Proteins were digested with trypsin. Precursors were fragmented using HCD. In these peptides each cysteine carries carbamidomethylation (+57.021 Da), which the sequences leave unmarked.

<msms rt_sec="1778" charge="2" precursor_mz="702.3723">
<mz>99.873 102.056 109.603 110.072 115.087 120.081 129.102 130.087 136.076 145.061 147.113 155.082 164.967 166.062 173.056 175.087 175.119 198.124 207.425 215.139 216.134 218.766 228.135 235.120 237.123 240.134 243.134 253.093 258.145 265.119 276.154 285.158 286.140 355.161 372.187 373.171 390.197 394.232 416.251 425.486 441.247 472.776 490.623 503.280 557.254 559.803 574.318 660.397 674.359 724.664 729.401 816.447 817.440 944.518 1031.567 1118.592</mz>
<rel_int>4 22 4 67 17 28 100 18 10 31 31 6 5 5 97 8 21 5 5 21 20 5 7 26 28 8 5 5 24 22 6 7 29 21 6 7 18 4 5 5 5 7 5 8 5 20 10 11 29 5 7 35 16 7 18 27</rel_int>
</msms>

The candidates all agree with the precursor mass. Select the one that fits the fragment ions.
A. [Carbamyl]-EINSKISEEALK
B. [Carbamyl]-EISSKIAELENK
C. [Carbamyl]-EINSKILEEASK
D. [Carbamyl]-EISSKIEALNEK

The peptide is [Carbamyl]-EISSKIEALNEK (D).

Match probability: 0.99
Fragment matches: 129.102 y1-H2O | 173.056 b1 | 816.447 y7 | 147.113 y1 | 145.061 a1 | 286.140 b2 | 1118.592 y10 | 258.145 a2 | 102.056 imm E | 215.139 int IE-CO | 355.161 b3-H2O | 216.134 int SK | 559.803 y10^2 | 390.197 y3 | 130.087 y1-NH3 | 1031.567 y9 | 574.318 y5 | 503.280 y4 | 228.135 int LN | 472.776 y8^2 | 373.171 b3 | 372.187 y3-H2O | 276.154 y2 | 416.251 int ISSK | 243.134 int IE | 198.124 int SK-H2O